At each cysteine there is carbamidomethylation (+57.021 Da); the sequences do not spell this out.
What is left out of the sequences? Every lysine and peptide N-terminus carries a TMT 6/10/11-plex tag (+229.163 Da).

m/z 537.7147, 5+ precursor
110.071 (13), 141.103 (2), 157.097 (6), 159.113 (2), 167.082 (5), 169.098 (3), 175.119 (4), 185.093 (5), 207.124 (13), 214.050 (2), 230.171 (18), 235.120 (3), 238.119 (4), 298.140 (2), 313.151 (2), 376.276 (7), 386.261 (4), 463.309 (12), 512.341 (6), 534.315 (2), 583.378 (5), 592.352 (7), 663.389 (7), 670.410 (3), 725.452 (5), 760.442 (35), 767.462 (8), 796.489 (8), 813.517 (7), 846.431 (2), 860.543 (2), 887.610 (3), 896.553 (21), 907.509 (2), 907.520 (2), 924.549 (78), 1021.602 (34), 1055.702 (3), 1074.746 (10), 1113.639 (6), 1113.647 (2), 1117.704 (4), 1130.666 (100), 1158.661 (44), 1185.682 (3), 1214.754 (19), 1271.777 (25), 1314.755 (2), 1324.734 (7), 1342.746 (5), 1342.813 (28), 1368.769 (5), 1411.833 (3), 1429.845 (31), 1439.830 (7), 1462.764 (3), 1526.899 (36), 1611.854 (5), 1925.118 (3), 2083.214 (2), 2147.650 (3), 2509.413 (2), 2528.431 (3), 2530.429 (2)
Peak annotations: 110.071 (immonium H), 141.103 (int PA-CO), 157.097 (int PS-CO), 167.082 (int PS-H2O), 169.098 (int PA), 185.093 (int PS), 207.124 (int PH-CO), 230.171 (cleaved tag), 235.120 (int PH), 298.140 (int PEA), 313.151 (int PSAG), 376.276 (y1), 463.309 (y2), 512.341 (int GPK), 534.315 (precursor-NH3 5+), 583.378 (int AGPK), 592.352 (y3), 663.389 (y4), 725.452 (b4), 760.442 (y5), 767.462 (int PSAGPK), 796.489 (b5), 896.553 (a6), 907.520 (b6-NH3), 924.549 (b6), 1021.602 (b7), 1117.704 (y6), 1130.666 (a8), 1158.661 (b8), 1214.754 (y7), 1271.777 (y8), 1314.755 (a10), 1324.734 (b10-H2O), 1342.746 (b10), 1342.813 (y9), 1411.833 (y10-H2O), 1429.845 (y10), 1526.899 (y11), 1925.118 (b14)
Best candidate: LRPEAQPHPSAGPKPAESK
Estimated confidence: almost certain, 99%
Other possibilities: n/a
Modified residues: only the fixed ones
Theoretical neutral mass: 2683.5378 Da
Error: -0.3 ppm
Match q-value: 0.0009
Organism: Homo sapiens
Order taken from the database: L1-E4

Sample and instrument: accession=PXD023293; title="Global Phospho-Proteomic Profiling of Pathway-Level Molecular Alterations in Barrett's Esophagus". Derived from Homo sapiens. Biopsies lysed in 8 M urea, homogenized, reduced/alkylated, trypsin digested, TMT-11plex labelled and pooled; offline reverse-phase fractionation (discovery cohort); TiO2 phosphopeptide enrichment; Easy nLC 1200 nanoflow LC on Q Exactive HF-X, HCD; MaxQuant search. Experimental condition: material: esophageal biopsy; multiplexed: Barrett's esophagus, paired adjacent normal and non-Barrett's control biopsies. Digested with trypsin. Instrument: Q Exactive HF-X. Multiply charged fragments may be listed at their singly charged m/z, since the data were charge-deconvoluted.